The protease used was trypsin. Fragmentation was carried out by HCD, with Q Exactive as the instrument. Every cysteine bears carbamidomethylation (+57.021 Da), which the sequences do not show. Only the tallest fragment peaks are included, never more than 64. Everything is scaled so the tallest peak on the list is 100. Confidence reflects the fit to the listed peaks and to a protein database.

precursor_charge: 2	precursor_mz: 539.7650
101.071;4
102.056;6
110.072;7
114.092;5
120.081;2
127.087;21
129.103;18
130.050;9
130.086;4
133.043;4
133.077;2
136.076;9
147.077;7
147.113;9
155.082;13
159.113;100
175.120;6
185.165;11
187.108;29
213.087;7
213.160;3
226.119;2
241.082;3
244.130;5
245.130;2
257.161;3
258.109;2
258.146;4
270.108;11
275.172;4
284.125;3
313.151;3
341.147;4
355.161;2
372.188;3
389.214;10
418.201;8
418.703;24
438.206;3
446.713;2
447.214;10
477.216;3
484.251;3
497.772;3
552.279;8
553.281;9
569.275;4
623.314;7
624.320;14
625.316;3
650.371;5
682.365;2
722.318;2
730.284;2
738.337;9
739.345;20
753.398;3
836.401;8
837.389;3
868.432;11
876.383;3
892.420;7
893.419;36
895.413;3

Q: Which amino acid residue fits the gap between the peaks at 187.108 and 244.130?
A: The observed gap, 57.022, agrees with the residue mass of glycine (G), 57.021.

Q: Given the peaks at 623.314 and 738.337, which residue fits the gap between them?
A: Observed difference: 115.023. Matching residue: aspartate (D). Residue mass: 115.027.

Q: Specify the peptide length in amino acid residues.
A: Residues: 10.

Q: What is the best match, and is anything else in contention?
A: SVGPDAYNQK, near certain, 99%

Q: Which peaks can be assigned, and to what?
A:
immonium Q: 101.071
internal GP-28: 127.087
y1-18: 129.103
y1-17: 130.086
immonium Y: 136.076
y1: 147.113
internal GP: 155.082
a2: 159.113
b2: 187.108
internal PD: 213.087
b3-18: 226.119
b3: 244.130
y2-18: 257.161
y2-17: 258.146
internal GPD: 270.108
y2: 275.172
internal PDA: 284.125
internal GPDA: 341.147
y3-17: 372.188
y3: 389.214
y7^2: 418.201
y8^2: 446.713
y4: 552.279
y5: 623.314
y6: 738.337
y8: 892.420

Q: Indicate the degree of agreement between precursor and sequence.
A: Computed m/z 539.7618, giving +5.9 ppm error.

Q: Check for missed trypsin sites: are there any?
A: None were missed.